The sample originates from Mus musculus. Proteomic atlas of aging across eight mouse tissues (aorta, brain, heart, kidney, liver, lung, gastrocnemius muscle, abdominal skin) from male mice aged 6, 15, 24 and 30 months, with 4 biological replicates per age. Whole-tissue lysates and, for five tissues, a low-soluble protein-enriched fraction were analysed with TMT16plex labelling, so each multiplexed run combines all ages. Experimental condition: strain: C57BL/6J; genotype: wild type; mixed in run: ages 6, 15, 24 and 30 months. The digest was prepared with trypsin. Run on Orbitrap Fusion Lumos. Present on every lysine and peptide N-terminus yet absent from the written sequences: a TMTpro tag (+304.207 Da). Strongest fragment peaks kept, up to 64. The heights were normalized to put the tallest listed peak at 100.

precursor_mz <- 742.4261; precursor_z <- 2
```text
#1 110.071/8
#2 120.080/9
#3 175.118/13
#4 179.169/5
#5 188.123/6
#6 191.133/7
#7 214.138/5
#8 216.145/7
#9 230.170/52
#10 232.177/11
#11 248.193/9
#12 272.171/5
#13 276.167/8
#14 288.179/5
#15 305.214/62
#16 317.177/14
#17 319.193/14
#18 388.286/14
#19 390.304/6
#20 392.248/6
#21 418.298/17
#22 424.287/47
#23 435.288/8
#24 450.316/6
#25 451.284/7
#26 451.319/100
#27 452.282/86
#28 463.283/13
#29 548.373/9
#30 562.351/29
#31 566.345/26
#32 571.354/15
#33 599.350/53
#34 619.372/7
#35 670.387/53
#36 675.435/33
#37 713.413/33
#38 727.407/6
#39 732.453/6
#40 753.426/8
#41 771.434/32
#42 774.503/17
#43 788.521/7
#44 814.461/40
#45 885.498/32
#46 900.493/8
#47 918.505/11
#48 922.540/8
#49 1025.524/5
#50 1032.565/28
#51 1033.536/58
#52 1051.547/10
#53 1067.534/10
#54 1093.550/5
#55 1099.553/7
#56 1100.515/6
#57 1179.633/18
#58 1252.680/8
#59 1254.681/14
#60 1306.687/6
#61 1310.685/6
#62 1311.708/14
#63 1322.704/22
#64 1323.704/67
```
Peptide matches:
  FFATFDK | almost certain, 99%
Modified residues: only the fixed ones
Elemental formula: C60[13C]14H108N10[15N]4O17
Error: +0.6 ppm
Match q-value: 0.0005
Source protein: Calsequestrin-2 (Casq2, O09161)
Species: Mus musculus
Order not fixed by the main ion series: none
Labelled peaks:
120.080  imm(F)
305.214  whole tag
424.287  a1
451.319  y1
452.282  b1
566.345  y2
571.354  a2
599.350  b2
670.387  b3
713.413  y3
753.426  b4-H2O
771.434  b4
814.461  y4
885.498  y5
900.493  b5-H2O
918.505  b5
1032.565  y6
1033.536  b6